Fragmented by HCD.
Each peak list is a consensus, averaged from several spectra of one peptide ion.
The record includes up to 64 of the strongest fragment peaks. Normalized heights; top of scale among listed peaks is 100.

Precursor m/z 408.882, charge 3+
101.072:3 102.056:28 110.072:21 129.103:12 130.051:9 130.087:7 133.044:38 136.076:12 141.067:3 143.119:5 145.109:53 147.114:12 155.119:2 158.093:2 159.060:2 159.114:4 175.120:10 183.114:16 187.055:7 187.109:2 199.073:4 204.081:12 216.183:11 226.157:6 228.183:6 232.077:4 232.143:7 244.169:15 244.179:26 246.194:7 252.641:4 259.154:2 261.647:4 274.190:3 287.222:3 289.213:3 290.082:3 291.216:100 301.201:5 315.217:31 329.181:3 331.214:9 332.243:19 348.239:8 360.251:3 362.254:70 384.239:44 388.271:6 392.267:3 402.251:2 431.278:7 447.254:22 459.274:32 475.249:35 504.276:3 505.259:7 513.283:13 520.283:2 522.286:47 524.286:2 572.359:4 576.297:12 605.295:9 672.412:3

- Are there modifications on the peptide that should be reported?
  Yes. Modification entry: an iTRAQ 4-plex tag on the N-terminus, carbamidomethylation on C3, carbamidomethylation on C6 and an iTRAQ 4-plex tag on K8.

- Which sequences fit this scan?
  (itraq4)-VAC(cam)EVC(cam)AK(itraq4)
Confidence in the match: almost certain
Not ruled out: nothing close

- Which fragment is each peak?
  102.056: imm. E
133.044: imm. C(cam)
145.109: intact tag
204.081: int(AC(cam)-CO)
216.183: a1
232.077: int(AC(cam))
244.179: b1
261.647: y3 2+
274.190: y1-NH3
287.222: a2
290.082: int(C(cam)E)
291.216: y1
315.217: b2
362.254: y2
447.254: a3
475.249: b3
504.276: y3-H2O
505.259: y3-NH3
522.286: y3

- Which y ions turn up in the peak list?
  y1, y2 and y3.

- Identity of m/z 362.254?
  Identity of m/z 362.254: y2 - the last 2 residues (AK), charge 1+.

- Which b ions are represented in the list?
  b1, b2 and b3.